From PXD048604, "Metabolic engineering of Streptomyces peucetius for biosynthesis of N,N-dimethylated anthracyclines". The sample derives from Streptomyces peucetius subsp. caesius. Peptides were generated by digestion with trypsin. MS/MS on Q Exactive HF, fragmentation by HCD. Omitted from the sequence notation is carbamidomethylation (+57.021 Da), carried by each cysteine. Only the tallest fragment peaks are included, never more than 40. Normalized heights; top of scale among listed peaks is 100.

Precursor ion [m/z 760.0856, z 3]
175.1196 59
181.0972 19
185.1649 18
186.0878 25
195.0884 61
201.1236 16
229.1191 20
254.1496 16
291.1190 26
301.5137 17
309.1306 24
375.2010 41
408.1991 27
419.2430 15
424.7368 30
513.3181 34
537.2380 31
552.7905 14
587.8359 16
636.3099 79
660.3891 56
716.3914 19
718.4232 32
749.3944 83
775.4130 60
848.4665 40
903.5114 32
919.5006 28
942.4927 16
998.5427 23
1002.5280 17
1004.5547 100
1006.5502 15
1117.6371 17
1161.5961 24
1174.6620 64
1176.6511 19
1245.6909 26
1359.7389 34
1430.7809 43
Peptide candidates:
1) HGNVEVLVANAGITKDQLLMR (firm, 99%)
Modified residues: none; Calculated monoisotopic mass: 2277.2263 Da; Precursor error: +3.8 ppm; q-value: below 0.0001; Precursor neutral mass: 2277.235 Da; Order not shown by the fragments: H1-G2, Q17-L18, L19-M20
Annotation: 175.1196 y1, 186.0878 int. AN, 195.0884 b2, 201.1236 int. VE-CO, 229.1191 int. VE, 291.1190 b3-H2O, 309.1306 b3, 375.2010 b7 2+, 408.1991 b4, 419.2430 y3, 424.7368 b8 2+, 537.2380 b5, 552.7905 b11 2+, 587.8359 y10 2+, 636.3099 b6, 660.3891 y5, 749.3944 b7, 775.4130 y6, 848.4665 b8, 903.5114 y7, 919.5006 b9, 1004.5547 y8, 1117.6371 y9, 1161.5961 b12, 1174.6620 y10, 1245.6909 y11, 1359.7389 y12, 1430.7809 y13